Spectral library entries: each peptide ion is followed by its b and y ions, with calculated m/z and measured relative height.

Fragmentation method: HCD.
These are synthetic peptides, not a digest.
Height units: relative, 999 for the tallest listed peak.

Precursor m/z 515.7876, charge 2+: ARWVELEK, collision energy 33
147.113 ... 999 = y_1
228.146 ... 230 = b_2
276.155 ... 190 = y_2
389.239 ... 100 = y_3
414.225 ... 140 = b_3
513.293 ... 400 = b_4
518.282 ... 60 = y_4

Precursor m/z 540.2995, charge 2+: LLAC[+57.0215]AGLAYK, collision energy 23
147.113 ... 20 = y_1
227.175 ... 390 = b_2
298.213 ... 70 = b_3
310.176 ... 30 = y_2
381.213 ... 30 = y_3
391.697 ... 20 = y_7 2+
427.215 ... 120 = y_8 2+
458.243 ... 20 = b_4
483.758 ... 80 = y_9 2+
529.280 ... 20 = b_5
551.319 ... 70 = y_5
622.356 ... 120 = y_6
782.387 ... 220 = y_7
853.424 ... 999 = y_8
966.508 ... 90 = y_9

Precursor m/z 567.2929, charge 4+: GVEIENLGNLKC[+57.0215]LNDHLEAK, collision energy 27
147.113 ... 58 = y_1
157.097 ... 895 = b_2
218.150 ... 302 = y_2
286.140 ... 383 = b_3
299.171 ... 46 = y_5 2+
347.193 ... 23 = y_3
399.224 ... 58 = b_4
447.571 ... 23 = y_11 3+
460.277 ... 35 = y_4
470.248 ... 23 = y_8 2+
485.586 ... 23 = y_12 3+
504.593 ... 279 = y_13 3+
528.266 ... 58 = b_5
542.287 ... 139 = y_14 3+
550.264 ... 70 = y_9 2+
580.302 ... 476 = y_15 3+
597.336 ... 93 = y_5
614.311 ... 116 = y_10 2+
623.316 ... 593 = y_16 3+
661.011 ... 779 = y_17 3+
670.853 ... 81 = y_11 2+
683.674 ... 23 = b_18 3+
704.025 ... 430 = y_18 3+
712.362 ... 46 = y_6
720.879 ... 23 = b_13 2+
727.875 ... 81 = y_12 2+
756.385 ... 999 = y_13 2+
812.927 ... 314 = y_14 2+
826.405 ... 128 = y_7
869.949 ... 534 = y_15 2+
926.458 ... 105 = b_9
934.470 ... 651 = y_16 2+
1099.520 ... 58 = y_9

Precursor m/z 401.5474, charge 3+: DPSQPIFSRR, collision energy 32
175.119 ... 320 = y_1
213.087 ... 80 = b_2
283.164 ... 80 = y_4 2+
300.119 ... 30 = b_3
339.706 ... 70 = y_5 2+
388.232 ... 999 = y_6 2+
418.252 ... 30 = y_3
452.262 ... 130 = y_7 2+
495.778 ... 699 = y_8 2+
544.304 ... 70 = y_9 2+
565.320 ... 80 = y_4
678.405 ... 30 = y_5
775.457 ... 80 = y_6